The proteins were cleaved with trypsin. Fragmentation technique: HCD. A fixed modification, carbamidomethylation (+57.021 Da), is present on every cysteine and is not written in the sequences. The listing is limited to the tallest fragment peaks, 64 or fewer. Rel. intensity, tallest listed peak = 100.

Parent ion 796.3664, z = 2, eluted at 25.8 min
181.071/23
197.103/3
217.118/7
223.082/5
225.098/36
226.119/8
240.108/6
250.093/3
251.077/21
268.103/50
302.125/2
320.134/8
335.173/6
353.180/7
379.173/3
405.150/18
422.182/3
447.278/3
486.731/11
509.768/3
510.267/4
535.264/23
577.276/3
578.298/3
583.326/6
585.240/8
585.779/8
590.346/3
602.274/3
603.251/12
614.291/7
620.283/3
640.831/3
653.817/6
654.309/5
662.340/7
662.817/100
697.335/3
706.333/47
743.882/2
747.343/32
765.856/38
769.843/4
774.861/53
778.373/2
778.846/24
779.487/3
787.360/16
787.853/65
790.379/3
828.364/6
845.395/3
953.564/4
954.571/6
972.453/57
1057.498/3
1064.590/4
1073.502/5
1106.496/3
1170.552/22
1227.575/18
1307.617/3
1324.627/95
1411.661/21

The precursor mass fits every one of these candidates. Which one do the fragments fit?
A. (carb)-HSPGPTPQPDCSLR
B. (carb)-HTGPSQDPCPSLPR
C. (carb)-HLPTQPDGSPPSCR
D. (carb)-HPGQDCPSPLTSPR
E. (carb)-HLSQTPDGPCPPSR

A

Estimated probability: 99%
Ions assigned:
y4: 535.264
y6 +PD: 747.343
y8 +PQ: 972.453
y8²⁺: 486.731
y9 +T: 1073.502
y10 +P: 1170.552
y10²⁺: 585.779
y11 +G: 1227.575
y11²⁺: 614.291
y12 +P: 1324.627
y12²⁺: 662.817
y13 +S: 1411.661
y13²⁺: 706.333
b1 +(carb)-H: 181.071
b2 +S: 268.103
b6: 620.283
b8 +PQ: 845.395
y12-H2O²⁺: 653.817
y12-NH3²⁺: 654.309
y13-H2O²⁺: 697.335
b2-H2O: 250.093
b8-NH3: 828.364
a2: 240.108
parent-H2O²⁺: 787.360
parent-NH3²⁺: 787.853
PQ internal: 226.119
PGPT internal: 353.180